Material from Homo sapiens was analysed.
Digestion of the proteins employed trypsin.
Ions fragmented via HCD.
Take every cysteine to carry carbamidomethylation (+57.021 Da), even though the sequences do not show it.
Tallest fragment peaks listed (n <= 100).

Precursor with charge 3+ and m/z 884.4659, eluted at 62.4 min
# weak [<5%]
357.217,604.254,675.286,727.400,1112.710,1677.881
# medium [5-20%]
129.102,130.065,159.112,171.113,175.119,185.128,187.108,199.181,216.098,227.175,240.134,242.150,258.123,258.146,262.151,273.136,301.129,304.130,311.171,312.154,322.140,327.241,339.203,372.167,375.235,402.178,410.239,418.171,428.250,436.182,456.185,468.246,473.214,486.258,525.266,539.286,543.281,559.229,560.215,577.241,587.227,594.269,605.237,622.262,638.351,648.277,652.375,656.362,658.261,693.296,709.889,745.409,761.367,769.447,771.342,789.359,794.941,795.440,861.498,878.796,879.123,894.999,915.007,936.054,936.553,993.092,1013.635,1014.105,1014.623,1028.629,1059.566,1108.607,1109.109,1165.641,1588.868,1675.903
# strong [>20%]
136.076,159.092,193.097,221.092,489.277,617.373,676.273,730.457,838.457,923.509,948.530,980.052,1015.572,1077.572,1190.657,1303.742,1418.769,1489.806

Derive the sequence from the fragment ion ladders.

With a charge of 3+, the precursor at m/z 884.4659 amounts to 2650.376 Da as a neutral molecule.

y series, read from the C-terminus, beginning at water plus a proton (19.018):
y1 175.119: +156.101 = R
y2 262.151: +87.032 = S
y3 375.235: +113.084 = L/I
y4 489.277: +114.042 = N
y5 617.373: +128.096 = K
y6 730.457: +113.084 = L/I
y7 861.498: +131.041 = M
y8 948.530: +87.032 = S
y9 1077.572: +129.042 = E
y10 1190.657: +113.085 = L/I
y11 1303.742: +113.085 = L/I
y12 1418.769: +115.027 = D
y13 1489.806: +71.037 = A
y14 1588.868: +99.062 = V
y15 1675.903: +87.035 = S
The last y ion falls 975.48 short of MH+, which corresponds to a gap of unknown composition

b ions read from the N-terminal end; the starting point is a proton (1.007):
b2 221.092: +220.085 = a gap (could be G + Y, in either order)
b3 322.140: +101.048 = T
b4 436.182: +114.042 = N
b5 622.262: +186.080 = W
b6 693.296: +71.034 = A

Given the precursor mass, the b ion at 693.296 and the y ion at 1675.903 break bonds that are 283.19 apart: a gap of unknown composition

Putting the steps together: (220.085 Da)TNWA(283.19 Da)SVADLLESMLKNLSR. This is not a full sequence. Leu and Ile weigh the same, so both are written L.

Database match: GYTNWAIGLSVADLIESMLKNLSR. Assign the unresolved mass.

220.085 = GY (calculated 220.085)
283.19 = IGL (calculated 283.190)
Whole peptide: calculated 2650.379 Da, measured 2650.376.

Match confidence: high, 99%
Assigned peaks:
175.119: y1
262.151: y2
375.235: y3
489.277: y4
617.373: y5
730.457: y6
861.498: y7
948.530: y8
1077.572: y9
539.286: y9^2
1190.657: y10
1303.742: y11
652.375: y11^2
1418.769: y12
709.889: y12^2
1489.806: y13
745.409: y13^2
1588.868: y14
794.941: y14^2
1675.903: y15
838.457: y15^2
894.999: y16^2
923.509: y17^2
980.052: y18^2
1015.572: y19^2
1108.607: y20^2
1165.641: y21^2
221.092: b2
322.140: b3
436.182: b4
622.262: b5
693.296: b6
357.217: y6-17^2
1059.566: y9-18
304.130: b3-18
418.171: b4-18
604.254: b5-18
605.237: b5-17
675.286: b6-18
676.273: b6-17
789.359: b7-17
193.097: a2
594.269: a5
878.796: p-17^3
159.112: internal SV-28
171.113: internal IG
185.128: internal AI
187.108: internal SV
199.181: internal LI-28
216.098: internal TN
227.175: internal LI
240.134: internal GLS-18
242.150: internal AIG
258.123: internal WA
258.146: internal GLS
273.136: internal NW-28
301.129: internal NW
372.167: internal NWA
402.178: internal TNW
473.214: internal TNWA
136.076: Y immonium
159.092: W immonium
795.440: y14^2 iso1
879.123: p-17^3 iso1
1109.109: y20^2 iso1